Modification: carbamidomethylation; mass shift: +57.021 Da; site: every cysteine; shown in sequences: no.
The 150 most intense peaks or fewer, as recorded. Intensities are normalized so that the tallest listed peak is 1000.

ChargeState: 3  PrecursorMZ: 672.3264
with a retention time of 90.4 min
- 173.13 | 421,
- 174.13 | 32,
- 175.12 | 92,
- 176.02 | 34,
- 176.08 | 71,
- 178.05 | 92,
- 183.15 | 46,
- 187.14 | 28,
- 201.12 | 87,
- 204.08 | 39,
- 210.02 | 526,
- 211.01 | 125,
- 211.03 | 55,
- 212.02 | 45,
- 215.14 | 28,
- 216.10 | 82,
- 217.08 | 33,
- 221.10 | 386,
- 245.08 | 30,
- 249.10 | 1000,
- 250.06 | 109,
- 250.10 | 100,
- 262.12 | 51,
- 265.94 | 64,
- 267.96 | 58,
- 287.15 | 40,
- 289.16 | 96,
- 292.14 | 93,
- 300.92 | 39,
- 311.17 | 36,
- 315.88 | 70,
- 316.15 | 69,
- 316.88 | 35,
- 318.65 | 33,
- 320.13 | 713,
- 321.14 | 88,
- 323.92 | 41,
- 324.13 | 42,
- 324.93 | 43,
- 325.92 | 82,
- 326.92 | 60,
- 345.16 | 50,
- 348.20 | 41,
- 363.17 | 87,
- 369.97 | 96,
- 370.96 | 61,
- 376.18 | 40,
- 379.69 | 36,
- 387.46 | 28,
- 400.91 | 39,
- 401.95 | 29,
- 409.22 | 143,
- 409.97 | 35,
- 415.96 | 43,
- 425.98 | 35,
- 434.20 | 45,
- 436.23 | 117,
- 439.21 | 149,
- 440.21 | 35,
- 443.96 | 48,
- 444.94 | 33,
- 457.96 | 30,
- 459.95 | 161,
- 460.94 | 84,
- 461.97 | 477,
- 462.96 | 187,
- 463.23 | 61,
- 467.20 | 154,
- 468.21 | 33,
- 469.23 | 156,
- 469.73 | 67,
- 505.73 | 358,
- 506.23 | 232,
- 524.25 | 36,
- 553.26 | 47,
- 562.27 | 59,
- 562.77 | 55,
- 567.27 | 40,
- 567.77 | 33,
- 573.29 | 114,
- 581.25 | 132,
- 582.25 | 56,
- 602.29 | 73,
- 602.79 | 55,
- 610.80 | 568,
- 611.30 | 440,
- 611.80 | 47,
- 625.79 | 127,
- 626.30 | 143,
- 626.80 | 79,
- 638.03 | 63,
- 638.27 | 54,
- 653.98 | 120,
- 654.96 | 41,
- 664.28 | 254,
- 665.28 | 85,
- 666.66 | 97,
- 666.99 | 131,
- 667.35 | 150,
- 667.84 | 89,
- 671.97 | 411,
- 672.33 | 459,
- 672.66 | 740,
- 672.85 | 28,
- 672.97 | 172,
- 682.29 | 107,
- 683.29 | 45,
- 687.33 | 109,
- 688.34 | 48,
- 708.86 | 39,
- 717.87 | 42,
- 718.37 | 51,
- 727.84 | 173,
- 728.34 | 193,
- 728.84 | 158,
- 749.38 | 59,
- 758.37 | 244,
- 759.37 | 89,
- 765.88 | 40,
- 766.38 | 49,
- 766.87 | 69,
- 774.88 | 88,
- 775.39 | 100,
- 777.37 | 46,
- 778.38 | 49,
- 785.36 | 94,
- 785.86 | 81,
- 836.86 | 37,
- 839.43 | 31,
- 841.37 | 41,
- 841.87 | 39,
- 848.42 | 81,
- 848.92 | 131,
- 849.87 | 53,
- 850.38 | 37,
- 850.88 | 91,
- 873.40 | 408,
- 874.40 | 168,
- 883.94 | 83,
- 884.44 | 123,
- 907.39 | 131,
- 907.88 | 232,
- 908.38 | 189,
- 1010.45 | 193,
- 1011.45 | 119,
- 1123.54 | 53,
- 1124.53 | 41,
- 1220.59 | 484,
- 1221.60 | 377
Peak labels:
- 175.12: y1
- 289.16: y3
- 436.23: y4
- 573.29: y5
- 287.15: y5++
- 687.33: y6
- 758.37: y7
- 379.69: y7++
- 873.40: y8
- 1010.45: y9
- 505.73: y9++
- 1123.54: y10
- 562.27: y10++
- 1220.59: y11
- 610.80: y11++
- 667.35: y12++
- 717.87: y13++
- 774.88: y14++
- 848.42: y15++
- 883.94: y16++
- 249.10: b2
- 320.13: b3
- 467.20: b4
- 581.25: b5
- 682.29: b6
- 602.29: y11-NH3++
- 708.86: y13-H2O++
- 765.88: y14-H2O++
- 766.38: y14-NH3++
- 664.28: b6-H2O
- 777.37: b7-H2O
- 221.10: a2
- 292.14: a3
- 439.21: a4
- 666.66: precursor-NH3+++
- 672.33: precursor+++
- 187.14: internal TL-CO
- 215.14: internal TL
- 216.10: internal NT
- 262.12: internal FN
- 324.13: internal HDA
- 345.16: internal FNT-H2O
- 348.20: internal PLH
- 363.17: internal FNT
- 434.20: internal AFNT
- 463.23: internal PLHD
- 250.10: b2 iso1
- 321.14: b3 iso1
- 440.21: a4 iso1
- 468.21: b4 iso1
- 506.23: y9++ iso1
- 562.77: y10++ iso1
- 582.25: b5 iso1
- 602.79: y11-NH3++ iso1
- 611.30: y11++ iso1
- 611.80: y11++ iso2
- 665.28: b6-H2O iso1
- 666.99: precursor-NH3+++ iso1
- 667.84: y12++ iso1
- 672.66: precursor+++ iso1
- 683.29: b6 iso1
- 688.34: y6 iso1
- 718.37: y13++ iso1
- 759.37: y7 iso1
- 766.87: y14-NH3++ iso1
- 775.39: y14++ iso1
- 848.92: y15++ iso1
- 874.40: y8 iso1
- 884.44: y16++ iso1
- 1011.45: y9 iso1
- 1124.53: y10 iso1
- 1221.60: y11 iso1
Peptide matches:
  [-17.0265]-QHAFNTLPLHDANHFGGR (99%)
Modified residues: cyclisation to pyroglutamate on the N-terminus | Precursor mass error: +0.8 ppm | Share of listed intensity explained: 61% | Bonds covered: 15 of 17 | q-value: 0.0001 | Measured neutral mass: 2013.957 Da | Order not fixed by the main ion series: Q1-H2

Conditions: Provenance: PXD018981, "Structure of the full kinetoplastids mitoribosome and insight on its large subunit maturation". Species in the dataset: Leishmania tarentolae and Trypanosoma cruzi cruzi. The digest was prepared with trypsin. MS used: Q Exactive.